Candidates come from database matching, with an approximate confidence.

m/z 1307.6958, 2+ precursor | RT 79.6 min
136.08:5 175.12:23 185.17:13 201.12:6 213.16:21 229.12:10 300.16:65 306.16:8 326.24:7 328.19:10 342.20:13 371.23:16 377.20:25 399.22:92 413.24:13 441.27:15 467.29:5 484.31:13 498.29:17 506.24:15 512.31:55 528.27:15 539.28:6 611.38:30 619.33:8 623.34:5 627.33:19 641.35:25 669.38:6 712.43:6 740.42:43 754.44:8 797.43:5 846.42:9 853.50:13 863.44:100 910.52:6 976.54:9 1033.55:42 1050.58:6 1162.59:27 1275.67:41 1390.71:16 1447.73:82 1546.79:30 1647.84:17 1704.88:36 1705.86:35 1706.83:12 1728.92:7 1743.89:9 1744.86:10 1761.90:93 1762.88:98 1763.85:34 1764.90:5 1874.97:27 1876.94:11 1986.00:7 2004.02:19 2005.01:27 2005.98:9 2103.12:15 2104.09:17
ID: ADIVIVE(me)VGGTVGDIEGLPFLEAMR (tentative, 45%) or none of these (tentative, 55%)
Precursor neutral mass: 2613.377 Da
Explained peaks:
175.12 y1
306.16 y2
377.20 y3
506.24 y4
619.33 y5
863.44 y7
976.54 y8
1033.55 y9
1162.59 y10
1275.67 y11
1390.71 y12
1447.73 y13
1546.79 y14
1647.84 y15
1704.88 y16
1761.90 y17
2004.02 y19
300.16 b3
399.22 b4
512.31 b5
611.38 b6
754.44 b7
853.50 b8
910.52 b9
846.42 y7-17
1743.89 y17-18
1744.86 y17-17
1986.00 y19-18
1050.58 b11-18
371.23 a4
484.31 a5
185.17 internal-IV-28
201.12 internal-TV
213.16 internal-IV
229.12 internal-DI
328.19 internal-DIV
342.20 internal-VE(me)V
413.24 internal-IEGL
441.27 internal-DIVI
2005.01 y19 isotope

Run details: Conditions of this sample: organism: Metallosphaera javensis; material: whole cells; treatment: none (host monoculture). Digestion of the proteins employed trypsin. Instrument: Orbitrap Exploris 480, HCD.